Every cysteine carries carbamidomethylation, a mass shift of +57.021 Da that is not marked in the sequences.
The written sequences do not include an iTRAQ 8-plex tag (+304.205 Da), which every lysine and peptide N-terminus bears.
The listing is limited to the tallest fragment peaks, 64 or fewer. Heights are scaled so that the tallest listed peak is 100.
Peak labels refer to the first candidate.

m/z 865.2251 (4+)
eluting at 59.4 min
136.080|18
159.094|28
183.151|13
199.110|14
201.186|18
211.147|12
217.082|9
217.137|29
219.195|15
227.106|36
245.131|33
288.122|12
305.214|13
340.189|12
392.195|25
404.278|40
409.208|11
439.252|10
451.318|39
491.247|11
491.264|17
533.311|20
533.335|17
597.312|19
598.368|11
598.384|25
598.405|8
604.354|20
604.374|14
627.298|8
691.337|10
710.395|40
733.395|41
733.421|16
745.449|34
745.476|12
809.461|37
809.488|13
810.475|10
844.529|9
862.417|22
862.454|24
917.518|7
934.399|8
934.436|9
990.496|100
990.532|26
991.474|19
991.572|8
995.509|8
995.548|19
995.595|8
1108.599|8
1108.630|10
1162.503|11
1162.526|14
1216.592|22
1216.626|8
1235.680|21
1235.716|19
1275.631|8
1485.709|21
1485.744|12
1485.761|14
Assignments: 990.50: b6, 733.40: b4, 404.28: b1, 451.32: y1, 745.45: y3, 392.20: int(PFF), 598.38: y2, 862.45: b5, 1216.59: b8, 604.35: b3, 533.31: b2, 1235.72: y7, 491.26: int(VPFF), 844.53: y4, 627.30: int(PEISEA), 991.57: y5
Leading candidate: VEAEEQPEISEAYSVSAVPFFVFFK 99%
Modifications: only the fixed ones; Chemical formula: C149[13C]14H241N33[15N]2O47; Monoisotopic mass: 3456.7954 Da; Precursor mass error: +21.9 ppm; Matched intensity: 37%; Backbone bonds with an ion: 13 of 24; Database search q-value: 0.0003; Order taken from the database: P7-E8, I9-V18, P19-F20
Likely also present: YELVWIPILDLNEAESTQR [z=3] - 597.31: b2, 691.34: y6, 710.40: b3, 809.46: b4, 995.55: b5, 1108.63: b6, 1162.53: y10, 1485.74: y13

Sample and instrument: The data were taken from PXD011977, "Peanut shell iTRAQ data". Taxon: Arachis hypogaea. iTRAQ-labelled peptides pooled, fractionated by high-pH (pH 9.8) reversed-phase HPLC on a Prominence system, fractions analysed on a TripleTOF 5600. Sample details: run type: fraction series; material: shell; extract: high-pH reversed-phase peptide fraction; itraq channels: mixed treatment conditions. The proteins were cleaved with trypsin. For these measurements the instrument was TripleTOF 5600.